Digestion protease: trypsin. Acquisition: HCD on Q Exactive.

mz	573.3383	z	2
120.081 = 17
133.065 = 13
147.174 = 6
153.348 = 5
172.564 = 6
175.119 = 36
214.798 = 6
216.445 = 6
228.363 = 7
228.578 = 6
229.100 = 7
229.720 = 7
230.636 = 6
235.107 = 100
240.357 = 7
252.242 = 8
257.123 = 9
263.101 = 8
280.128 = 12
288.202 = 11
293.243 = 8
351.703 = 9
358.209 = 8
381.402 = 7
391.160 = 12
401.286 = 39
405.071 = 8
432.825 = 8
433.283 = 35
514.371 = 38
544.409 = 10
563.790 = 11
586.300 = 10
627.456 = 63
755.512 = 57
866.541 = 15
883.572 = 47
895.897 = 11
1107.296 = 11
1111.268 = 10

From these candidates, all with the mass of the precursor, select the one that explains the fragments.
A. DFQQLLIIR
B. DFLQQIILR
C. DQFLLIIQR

Candidate A. Matched b and y ions: 9 for A, 6 for B and 3 for C.

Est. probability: 99%
Matched peaks:
120.081: imm(F)
175.119: y1
235.107: a2
257.123: internal QQ
263.101: b2
288.202: y2
391.160: b3
401.286: y3
514.371: y4
627.456: y5
755.512: y6
866.541: y7-NH3
883.572: y7